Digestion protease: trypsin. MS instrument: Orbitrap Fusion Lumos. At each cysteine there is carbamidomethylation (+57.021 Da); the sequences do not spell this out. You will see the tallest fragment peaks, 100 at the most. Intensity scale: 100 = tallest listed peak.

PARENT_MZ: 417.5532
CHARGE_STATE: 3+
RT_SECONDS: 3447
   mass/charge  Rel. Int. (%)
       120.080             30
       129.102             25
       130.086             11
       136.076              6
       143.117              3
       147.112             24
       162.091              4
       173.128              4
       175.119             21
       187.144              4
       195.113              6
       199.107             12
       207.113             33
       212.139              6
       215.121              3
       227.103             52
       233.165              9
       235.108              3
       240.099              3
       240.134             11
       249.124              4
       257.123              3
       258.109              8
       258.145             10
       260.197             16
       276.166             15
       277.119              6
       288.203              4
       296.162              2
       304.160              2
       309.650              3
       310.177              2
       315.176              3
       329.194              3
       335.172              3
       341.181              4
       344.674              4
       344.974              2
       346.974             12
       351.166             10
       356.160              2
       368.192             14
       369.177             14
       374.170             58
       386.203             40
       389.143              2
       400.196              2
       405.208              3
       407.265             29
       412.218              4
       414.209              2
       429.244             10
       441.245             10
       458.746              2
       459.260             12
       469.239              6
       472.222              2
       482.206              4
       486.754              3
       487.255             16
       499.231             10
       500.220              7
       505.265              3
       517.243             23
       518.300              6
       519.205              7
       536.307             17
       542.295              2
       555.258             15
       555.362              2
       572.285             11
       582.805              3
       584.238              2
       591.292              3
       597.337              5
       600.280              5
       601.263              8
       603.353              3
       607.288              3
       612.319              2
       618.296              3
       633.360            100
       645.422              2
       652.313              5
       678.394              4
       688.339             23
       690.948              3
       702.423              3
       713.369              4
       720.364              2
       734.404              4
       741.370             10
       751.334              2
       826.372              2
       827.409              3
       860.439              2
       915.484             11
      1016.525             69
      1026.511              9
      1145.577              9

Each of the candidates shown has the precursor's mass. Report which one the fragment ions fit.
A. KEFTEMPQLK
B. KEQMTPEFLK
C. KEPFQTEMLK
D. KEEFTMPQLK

B, that is, KEQMTPEFLK.

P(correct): 99%
Peak annotations:
120.08,immonium F
129.10,y_1-H2O
130.09,y_1-NH3
147.11,y_1
240.13,b_2-H2O
258.15,b_2
260.20,y_2
309.65,b_5^2
356.16,internal-PEF-H2O
368.19,b_3-H2O
369.18,b_3-NH3
374.17,internal-PEF
386.20,b_3
407.27,y_3
487.26,internal-PEFL
499.23,b_4-H2O
500.22,b_4-NH3
517.24,b_4
518.30,y_4-H2O
536.31,y_4
600.28,b_5-H2O
601.26,b_5-NH3
618.30,b_5
633.36,y_5
734.40,y_6
826.37,b_7-H2O